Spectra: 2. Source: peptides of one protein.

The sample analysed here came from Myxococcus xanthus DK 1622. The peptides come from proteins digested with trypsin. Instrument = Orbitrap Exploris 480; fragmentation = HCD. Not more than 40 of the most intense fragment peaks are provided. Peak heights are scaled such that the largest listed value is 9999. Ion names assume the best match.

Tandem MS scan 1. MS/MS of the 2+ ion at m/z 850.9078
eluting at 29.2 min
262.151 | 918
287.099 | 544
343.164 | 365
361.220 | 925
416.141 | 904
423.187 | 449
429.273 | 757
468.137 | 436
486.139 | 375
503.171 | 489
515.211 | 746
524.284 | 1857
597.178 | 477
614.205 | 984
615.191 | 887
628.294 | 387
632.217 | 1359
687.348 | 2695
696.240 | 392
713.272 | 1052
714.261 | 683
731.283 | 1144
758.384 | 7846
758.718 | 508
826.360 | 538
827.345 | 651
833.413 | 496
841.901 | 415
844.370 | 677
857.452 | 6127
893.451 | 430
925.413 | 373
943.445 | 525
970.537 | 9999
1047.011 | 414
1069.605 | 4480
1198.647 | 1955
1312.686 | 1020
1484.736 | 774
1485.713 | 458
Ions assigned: 262.15: y2 | 361.22: y3 | 524.28: y4 | 687.35: y5 | 758.38: y6 | 857.45: y7 | 970.54: y8 | 1069.61: y9 | 1198.65: y10 | 1312.69: y11 | 1484.74: y13 | 503.17: b5 | 632.22: b6 | 731.28: b7 | 844.37: b8 | 943.45: b9 | 614.21: b6-H2O | 615.19: b6-NH3 | 713.27: b7-H2O | 714.26: b7-NH3 | 826.36: b8-H2O | 827.35: b8-NH3 | 841.90: precursor-H2O 2+ | 287.10: internal-N[+0.9840]GN | 343.16: internal-NEV | 416.14: internal-N[+0.9840]GNE
ID: DTN[+0.9840]GNEVLVAYYVSR [probable]

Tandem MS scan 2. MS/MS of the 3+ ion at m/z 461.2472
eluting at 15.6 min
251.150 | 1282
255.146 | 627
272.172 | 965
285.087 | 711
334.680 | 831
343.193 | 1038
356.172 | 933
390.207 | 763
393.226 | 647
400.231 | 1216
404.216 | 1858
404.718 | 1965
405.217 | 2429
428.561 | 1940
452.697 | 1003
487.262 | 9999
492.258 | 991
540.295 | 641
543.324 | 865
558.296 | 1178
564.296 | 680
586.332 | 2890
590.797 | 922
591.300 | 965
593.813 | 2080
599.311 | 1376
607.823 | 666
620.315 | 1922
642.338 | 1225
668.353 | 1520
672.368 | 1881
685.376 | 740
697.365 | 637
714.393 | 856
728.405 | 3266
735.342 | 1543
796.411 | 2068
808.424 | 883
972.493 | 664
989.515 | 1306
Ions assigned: 272.17: y2 | 400.23: y3 | 487.26: y4 | 586.33: y5 | 714.39: y6 | 989.52: y8 | 599.31: y10 2+ | 393.23: b4 | 540.30: b5 | 668.35: b6 | 334.68: b6 2+ | 796.41: b7 | 255.15: y2-NH3 | 697.37: y6-NH3 | 972.49: y8-NH3 | 590.80: y10-NH3 2+ | 356.17: internal-AHF | 591.30: y10-NH3 2+ isotope
ID: ALAHFQQVSQRP [secure]

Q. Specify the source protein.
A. Non-ribosomal peptide synthase (MXAN_4598, Q1D3K7).